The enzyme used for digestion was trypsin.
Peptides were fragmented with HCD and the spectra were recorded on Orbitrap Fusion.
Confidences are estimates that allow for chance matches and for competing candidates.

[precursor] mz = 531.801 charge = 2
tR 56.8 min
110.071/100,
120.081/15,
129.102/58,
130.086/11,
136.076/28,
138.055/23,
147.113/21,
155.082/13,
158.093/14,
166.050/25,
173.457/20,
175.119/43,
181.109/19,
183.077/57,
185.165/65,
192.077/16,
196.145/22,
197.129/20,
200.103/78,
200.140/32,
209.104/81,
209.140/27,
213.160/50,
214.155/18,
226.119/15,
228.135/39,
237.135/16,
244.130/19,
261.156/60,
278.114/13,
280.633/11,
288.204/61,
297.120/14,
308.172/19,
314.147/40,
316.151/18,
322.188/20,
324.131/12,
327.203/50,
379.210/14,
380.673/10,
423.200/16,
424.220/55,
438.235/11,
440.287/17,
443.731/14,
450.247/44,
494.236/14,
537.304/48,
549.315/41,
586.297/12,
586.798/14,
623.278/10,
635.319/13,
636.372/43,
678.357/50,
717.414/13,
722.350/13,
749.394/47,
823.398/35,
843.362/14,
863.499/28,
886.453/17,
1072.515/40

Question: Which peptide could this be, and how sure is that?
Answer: AQNIVLYNK (99%)

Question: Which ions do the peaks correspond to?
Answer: 200.10 -> b2, 261.16 -> y2, 129.10 -> y1-18, 183.08 -> b2-17, 424.22 -> y3, 327.20 -> internal NIV, 537.30 -> y4, 636.37 -> y5, 314.15 -> b3, 863.50 -> y7, 136.08 -> imm(Y), 147.11 -> y1, 244.13 -> y2-17, 440.29 -> internal NIVL, 297.12 -> b3-17, 130.09 -> y1-17
Looks chimeric with: VLAHVGEHAEVAGFR, 3+, precursor 531.28. Ions: 175.12 -> y1, 213.16 -> b2, 322.19 -> y2, 379.21 -> y3, 450.25 -> y4, 549.32 -> y5, 678.36 -> y6, 749.39 -> y7, 886.45 -> y8, 1072.52 -> y10